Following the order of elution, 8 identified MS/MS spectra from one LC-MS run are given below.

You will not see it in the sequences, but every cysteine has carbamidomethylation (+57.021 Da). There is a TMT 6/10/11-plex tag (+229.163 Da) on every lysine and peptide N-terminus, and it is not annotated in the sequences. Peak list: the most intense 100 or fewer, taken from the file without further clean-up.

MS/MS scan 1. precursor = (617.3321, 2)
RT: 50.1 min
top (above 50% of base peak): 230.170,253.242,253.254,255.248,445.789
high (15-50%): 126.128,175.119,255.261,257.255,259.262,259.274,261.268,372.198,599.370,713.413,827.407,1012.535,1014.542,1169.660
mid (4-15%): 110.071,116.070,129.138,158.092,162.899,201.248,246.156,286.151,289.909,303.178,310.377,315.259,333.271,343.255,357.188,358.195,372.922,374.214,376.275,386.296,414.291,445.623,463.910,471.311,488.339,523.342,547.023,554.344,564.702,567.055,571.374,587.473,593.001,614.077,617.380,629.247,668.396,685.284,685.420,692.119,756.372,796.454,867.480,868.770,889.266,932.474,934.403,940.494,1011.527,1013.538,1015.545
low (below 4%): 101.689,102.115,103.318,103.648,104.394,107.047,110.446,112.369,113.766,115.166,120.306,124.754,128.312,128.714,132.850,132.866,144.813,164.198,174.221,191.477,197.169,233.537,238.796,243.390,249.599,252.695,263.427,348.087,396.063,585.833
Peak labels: 230.170 [cleaved tag]; 126.128 [reporter]; 713.413 [b5]; 175.119 [y1]; 599.370 [b4]; 827.407 [y9-64]; 315.259 [a1]; 685.420 [a5]; 129.138 [reporter]; 286.151 [y3-17]; 471.311 [b3]; 414.291 [b2]; 343.255 [b1]; 158.092 [y1-17]; 374.214 [y4]; 357.188 [y4-17]; 756.372 [y8-64]; 386.296 [a2]; 571.374 [a4]; 796.454 [b6-64]; 303.178 [y3]; 246.156 [y2]
Sequence: LAGQNM(ox)AGAR (fairly confident)

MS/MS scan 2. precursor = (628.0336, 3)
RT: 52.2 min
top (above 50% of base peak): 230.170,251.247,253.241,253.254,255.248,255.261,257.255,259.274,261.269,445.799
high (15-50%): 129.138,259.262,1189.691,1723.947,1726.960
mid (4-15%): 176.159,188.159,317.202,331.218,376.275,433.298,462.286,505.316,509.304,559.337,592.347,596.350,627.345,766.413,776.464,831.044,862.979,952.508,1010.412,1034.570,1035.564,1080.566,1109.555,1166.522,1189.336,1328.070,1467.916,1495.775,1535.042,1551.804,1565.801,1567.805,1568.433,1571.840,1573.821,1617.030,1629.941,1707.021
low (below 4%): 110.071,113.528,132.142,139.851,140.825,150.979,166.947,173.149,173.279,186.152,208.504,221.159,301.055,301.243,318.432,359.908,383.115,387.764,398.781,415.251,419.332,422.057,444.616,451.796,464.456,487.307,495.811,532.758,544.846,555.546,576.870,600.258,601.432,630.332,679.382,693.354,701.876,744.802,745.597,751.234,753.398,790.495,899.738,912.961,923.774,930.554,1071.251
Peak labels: 230.170 [cleaved tag]; 129.138 [reporter]; 376.275 [y1]; 766.413 [y5]; 509.304 [b5^2]; 952.508 [y7]; 592.347 [y3]; 317.202 [b1]; 1080.566 [y8]; 505.316 [y2]; 487.307 [y2-18]; 679.382 [y4]
Sequence: SQKQSVSSSEK (fairly confident)

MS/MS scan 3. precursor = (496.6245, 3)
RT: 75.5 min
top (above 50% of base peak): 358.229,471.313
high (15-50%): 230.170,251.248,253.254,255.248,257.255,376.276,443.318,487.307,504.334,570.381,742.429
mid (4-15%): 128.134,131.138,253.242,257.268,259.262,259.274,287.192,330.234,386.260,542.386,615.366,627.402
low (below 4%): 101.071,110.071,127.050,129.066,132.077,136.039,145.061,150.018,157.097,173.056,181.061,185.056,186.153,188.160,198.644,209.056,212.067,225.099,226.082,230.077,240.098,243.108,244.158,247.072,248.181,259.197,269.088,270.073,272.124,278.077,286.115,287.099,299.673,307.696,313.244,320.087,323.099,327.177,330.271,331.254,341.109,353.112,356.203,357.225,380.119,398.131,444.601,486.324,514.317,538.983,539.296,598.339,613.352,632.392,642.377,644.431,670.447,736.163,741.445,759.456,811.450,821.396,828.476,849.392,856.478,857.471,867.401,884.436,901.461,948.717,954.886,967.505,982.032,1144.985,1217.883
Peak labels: 471.313 [b3]; 358.229 [b2]; 376.276 [y1]; 230.170 [cleaved tag]; 570.381 [b4]; 443.318 [a3]; 504.334 [y2]; 742.429 [b6]; 487.307 [y2-17]; 330.234 [a2]; 627.402 [b5]; 131.138 [reporter]; 128.134 [reporter]; 287.192 [b1]; 615.366 [y3-17]; 542.386 [a4]; 632.392 [y3]; 101.071 [immonium Q]; 173.056 [int. GD]; 486.324 [y2-18]; 856.478 [b7]; 230.077 [int. DN]; 145.061 [int. GD-28]; 259.197 [a1]; 272.124 [int. VGD]; 287.099 [int. GDN]; 828.476 [a7]; 244.158 [y2-17^2]; 967.505 [b8-17]; 157.097 [int. VG]; 901.461 [y6-17]; 243.108 [int. NQ]
Sequence: GALVGDNQQK (confident)

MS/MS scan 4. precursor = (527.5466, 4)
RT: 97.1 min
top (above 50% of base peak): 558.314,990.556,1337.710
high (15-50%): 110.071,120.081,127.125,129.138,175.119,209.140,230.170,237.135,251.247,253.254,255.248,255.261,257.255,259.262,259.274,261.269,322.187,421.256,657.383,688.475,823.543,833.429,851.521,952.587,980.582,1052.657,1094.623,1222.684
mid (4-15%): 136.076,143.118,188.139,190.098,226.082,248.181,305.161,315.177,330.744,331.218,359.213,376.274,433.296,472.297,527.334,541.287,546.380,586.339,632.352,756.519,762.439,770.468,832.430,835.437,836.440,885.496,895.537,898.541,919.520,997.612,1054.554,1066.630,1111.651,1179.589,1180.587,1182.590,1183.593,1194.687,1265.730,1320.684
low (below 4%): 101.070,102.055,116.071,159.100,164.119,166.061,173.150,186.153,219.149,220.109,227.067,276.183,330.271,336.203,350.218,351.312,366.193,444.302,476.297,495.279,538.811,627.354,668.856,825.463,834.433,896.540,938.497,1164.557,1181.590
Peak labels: 1337.710 [b7]; 558.314 [y4]; 110.071 [immonium H]; 980.582 [b4]; 1094.623 [b5]; 230.170 [cleaved tag]; 421.256 [y3]; 175.119 [y1]; 237.135 [int. VH]; 127.125 [reporter]; 209.140 [int. VH-28]; 688.475 [b2]; 322.187 [y2]; 657.383 [y5]; 129.138 [reporter]; 1222.684 [b6]; 823.543 [a3]; 120.081 [immonium F]; 952.587 [a4]; 305.161 [y2-17]; 1320.684 [b7-17]; 136.076 [immonium Y]; 1194.687 [a6]; 1066.630 [a5]; 770.468 [y6]; 541.287 [y4-17]; 331.218 [b1]; 885.496 [y7]; 336.203 [int. VHV]; 102.055 [immonium E]; 350.218 [int. LVH]; 538.811 [b5-18^2]; 101.070 [immonium Q]
Sequence: TKYENQDLVHVFR (confident)

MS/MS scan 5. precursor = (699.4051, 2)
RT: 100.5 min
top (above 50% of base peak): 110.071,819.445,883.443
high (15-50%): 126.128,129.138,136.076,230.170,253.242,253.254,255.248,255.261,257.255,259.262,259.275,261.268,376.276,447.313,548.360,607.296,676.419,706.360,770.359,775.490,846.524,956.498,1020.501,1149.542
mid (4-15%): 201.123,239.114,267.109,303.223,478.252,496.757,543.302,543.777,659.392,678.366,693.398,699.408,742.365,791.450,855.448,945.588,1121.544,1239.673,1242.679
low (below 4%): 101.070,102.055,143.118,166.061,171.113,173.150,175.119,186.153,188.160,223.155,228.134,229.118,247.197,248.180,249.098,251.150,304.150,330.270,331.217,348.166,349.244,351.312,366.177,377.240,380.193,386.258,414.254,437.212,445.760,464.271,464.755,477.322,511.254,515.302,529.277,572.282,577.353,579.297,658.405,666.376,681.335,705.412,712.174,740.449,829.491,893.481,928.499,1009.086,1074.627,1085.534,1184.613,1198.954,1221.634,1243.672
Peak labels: 230.170 [cleaved tag]; 126.128 [reporter]; 376.276 [y1]; 129.138 [reporter]; 699.408 [prec^2]; 693.398 [y4]; 464.271 [b2]; 377.240 [b1]; 577.353 [b3]; 705.412 [b4]; 101.070 [immonium Q]; 349.244 [a1]; 477.322 [y2]; 102.055 [immonium E]
Sequence: FSLQSETK (fairly confident)
Looks chimeric with: TM(ox)EYLHEVAVQTAK/3 at m/z 698.72, with 447.313 [y2]; 478.252 [b2]; 548.360 [y3]; 607.296 [b3]; 676.419 [y4]; 770.359 [b4]; 775.490 [y5]; 846.524 [y6]; 883.443 [b5]; 945.588 [y7]; 1020.501 [b6]; 1149.542 [b7]

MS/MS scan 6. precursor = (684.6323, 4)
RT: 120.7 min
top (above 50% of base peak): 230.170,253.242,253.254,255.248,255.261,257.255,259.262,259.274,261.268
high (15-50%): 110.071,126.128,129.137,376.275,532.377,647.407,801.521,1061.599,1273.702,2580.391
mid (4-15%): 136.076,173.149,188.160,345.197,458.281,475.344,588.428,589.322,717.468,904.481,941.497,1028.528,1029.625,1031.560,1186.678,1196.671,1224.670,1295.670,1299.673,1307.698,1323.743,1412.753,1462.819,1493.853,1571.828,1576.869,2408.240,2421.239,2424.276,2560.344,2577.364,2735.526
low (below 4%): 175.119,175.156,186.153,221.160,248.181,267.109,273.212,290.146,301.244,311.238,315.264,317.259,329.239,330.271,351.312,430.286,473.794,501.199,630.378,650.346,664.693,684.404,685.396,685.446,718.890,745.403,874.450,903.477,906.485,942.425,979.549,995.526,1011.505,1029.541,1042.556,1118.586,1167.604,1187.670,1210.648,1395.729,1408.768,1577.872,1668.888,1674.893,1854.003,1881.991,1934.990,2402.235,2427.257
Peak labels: 230.170 [cleaved tag]; 126.128 [reporter]; 129.137 [reporter]; 1061.599 [b5]; 110.071 [immonium H]; 376.275 [y1]; 647.407 [y3]; 532.377 [y2]; 1224.670 [b6]; 1323.743 [b7]; 345.197 [b1]; 1412.753 [y10]; 1493.853 [b9]; 136.076 [immonium Y]; 458.281 [b2]; 1299.673 [y9]; 589.322 [b3]; 1196.671 [a6]; 1576.869 [b10-18]; 1028.528 [y6]; 745.403 [y4-17]; 874.450 [y5-17]; 1395.729 [y10-17]; 1674.893 [y12]; 430.286 [a2]; 1011.505 [y6-17]; 630.378 [y3-17]; 650.346 [y9^2]; 1577.872 [b10-18 13C]; 473.794 [b4^2]
Sequence: DLMKDYVIGTLHEDDRK (confident)

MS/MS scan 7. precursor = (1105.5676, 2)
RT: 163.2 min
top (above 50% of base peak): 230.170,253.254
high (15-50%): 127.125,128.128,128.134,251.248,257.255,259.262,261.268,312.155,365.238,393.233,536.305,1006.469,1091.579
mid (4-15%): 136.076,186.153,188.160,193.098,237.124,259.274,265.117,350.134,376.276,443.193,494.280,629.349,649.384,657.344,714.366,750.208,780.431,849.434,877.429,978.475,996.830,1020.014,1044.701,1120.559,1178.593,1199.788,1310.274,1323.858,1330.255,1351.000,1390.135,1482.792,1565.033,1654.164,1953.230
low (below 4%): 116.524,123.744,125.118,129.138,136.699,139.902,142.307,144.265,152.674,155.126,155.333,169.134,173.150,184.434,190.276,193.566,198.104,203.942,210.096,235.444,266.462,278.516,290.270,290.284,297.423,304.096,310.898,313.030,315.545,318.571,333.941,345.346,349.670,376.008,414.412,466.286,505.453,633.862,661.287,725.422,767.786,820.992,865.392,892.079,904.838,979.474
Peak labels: 230.170 [cleaved tag]; 1006.469 [b6]; 128.128 [reporter]; 128.134 [reporter]; 127.125 [reporter]; 1091.579 [y7]; 393.233 [b1]; 536.305 [y2]; 312.155 [int. PVD]; 365.238 [a1]; 494.280 [b2]; 978.475 [a6]; 849.434 [a5]; 877.429 [b5]; 714.366 [b4]; 136.076 [immonium Y]; 629.349 [a3]; 657.344 [b3]; 376.276 [y1]; 443.193 [int. PVDM]; 350.134 [int. GYE]; 780.431 [y4]; 649.384 [y3]; 129.138 [reporter]; 466.286 [a2]; 979.474 [a6 13C]
Sequence: YTYGYEIPVDMLCK (confident)

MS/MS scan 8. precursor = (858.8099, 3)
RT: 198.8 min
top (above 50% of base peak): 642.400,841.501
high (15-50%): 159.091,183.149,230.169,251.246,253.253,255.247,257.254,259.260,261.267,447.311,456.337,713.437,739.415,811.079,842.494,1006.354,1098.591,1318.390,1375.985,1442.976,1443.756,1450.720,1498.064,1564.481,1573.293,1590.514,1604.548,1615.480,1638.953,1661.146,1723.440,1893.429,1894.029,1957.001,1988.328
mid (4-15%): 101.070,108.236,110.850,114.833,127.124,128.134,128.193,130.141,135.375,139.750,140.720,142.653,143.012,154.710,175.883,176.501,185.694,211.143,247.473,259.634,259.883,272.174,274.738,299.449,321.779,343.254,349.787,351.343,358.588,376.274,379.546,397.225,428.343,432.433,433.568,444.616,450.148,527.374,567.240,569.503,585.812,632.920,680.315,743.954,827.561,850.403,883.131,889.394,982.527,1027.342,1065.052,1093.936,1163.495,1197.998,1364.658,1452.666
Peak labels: 642.400 [b4]; 841.501 [b6]; 713.437 [b5]; 1098.591 [b8]; 230.169 [cleaved tag]; 739.415 [y4]; 159.091 [immonium W]; 456.337 [b2]; 447.311 [y2]; 376.274 [y1]; 101.070 [immonium Q]; 128.134 [reporter]; 397.225 [int. PLW]; 527.374 [b3]; 343.254 [b1]; 127.124 [reporter]; 130.141 [reporter]; 428.343 [a2]
Sequence: ILADAQQEVPLWLEEYAK (confident)

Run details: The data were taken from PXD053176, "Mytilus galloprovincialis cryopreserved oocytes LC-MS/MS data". This one is from Mytilus galloprovincialis. Experimental condition: material: oocytes; multiplexed conditions: seawater control, DMSO 1.5 M, ethylene glycol 1.5 M, each cryoprotectant with flash freezing or monitored slow freezing; fraction: 5. Protease used: trypsin. The peptides were measured on LTQ Orbitrap Elite.